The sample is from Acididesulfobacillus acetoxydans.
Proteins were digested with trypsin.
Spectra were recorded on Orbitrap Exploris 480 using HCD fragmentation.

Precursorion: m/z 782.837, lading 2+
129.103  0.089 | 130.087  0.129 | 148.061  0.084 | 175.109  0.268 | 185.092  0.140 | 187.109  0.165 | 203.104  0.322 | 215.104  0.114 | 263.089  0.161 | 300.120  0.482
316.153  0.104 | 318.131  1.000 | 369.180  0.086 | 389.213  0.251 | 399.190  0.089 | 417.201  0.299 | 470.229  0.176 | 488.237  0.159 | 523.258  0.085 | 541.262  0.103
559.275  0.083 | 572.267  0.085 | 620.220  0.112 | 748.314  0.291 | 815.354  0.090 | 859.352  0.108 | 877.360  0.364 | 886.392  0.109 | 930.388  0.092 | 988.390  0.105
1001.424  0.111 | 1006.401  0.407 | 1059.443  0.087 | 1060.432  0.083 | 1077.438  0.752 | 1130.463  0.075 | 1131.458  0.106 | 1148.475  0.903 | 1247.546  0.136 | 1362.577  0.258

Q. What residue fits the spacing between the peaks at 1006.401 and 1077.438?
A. The spacing comes out at 71.037. That corresponds to alanine (A), residue mass 71.037.

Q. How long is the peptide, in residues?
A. 15 residues long.

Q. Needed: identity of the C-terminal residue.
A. E = glutamate.

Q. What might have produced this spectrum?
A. TTDVAAEEKNGADDE
P(correct): 0.99
Close rivals: -

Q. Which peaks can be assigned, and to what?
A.
ion	m/z
y(1)	148.061
a(2)	175.109
b(2)-H2O	185.092
internal-DV-CO	187.109
b(2)	203.104
internal-DV	215.104
y(2)	263.089
b(3)-H2O	300.120
internal-TDV	316.153
b(3)	318.131
b(4)-H2O	399.190
b(4)	417.201
b(5)-H2O	470.229
b(5)	488.237
b(6)-H2O	541.262
b(6)	559.275
y(6)	620.220
y(7)	748.314
y(8)-H2O	859.352
y(8)	877.360
y(9)-H2O	988.390
y(9)	1006.401
y(10)	1077.438
y(11)-H2O	1130.463
y(11)-NH3	1131.458
y(11)	1148.475
y(12)	1247.546
y(13)	1362.577

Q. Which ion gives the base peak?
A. That peak, m/z 318.131, is b(3): the first 3 residues (TTD), charge 1+.

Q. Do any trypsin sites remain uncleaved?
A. 1, on the C-terminal side of K9.

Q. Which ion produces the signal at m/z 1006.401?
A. The signal at m/z 1006.401 is annotated y(9): the last 9 residues (EEKNGADDE), charge 1+.

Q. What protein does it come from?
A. GCN5-related N-acetyltransferase = DSM 18033 (DEACI_0344, A0A8S0W9B5), residues 161 to 175.